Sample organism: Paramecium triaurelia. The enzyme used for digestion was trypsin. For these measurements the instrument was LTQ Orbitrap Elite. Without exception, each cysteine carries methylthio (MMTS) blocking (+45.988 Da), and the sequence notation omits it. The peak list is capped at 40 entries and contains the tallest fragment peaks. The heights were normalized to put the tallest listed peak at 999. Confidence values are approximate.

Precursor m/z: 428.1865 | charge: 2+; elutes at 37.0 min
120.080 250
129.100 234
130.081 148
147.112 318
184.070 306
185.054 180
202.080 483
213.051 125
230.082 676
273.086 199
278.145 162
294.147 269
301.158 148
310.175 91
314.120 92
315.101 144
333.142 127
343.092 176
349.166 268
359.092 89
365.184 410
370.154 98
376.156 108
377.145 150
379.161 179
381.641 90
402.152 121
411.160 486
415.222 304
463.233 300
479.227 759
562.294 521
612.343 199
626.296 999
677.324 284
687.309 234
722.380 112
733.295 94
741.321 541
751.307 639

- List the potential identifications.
  NDFNAM[+15.9949]K (confident, 99%)

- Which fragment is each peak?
  y1 147.112
y2 294.147
y3 365.184
y4 479.227
y5 626.296
y6 741.321
b3 377.145
y1-H2O 129.100
y5-CH4SO 562.294
y6-CH4SO 677.324
b2-NH3 213.051
a2 202.080
imm F 120.080

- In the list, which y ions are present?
  y1, y2, y3, y4, y5 and y6.

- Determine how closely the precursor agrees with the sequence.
  Error -0.9 ppm vs. calculated m/z 428.1869.

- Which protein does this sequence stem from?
  Uncharacterized protein (POCTA_138.1.T0710179, A0A8S1VPL6, Paramecium octaurelia), residues 286 to 292 (not unique: other genes encoding it, 4).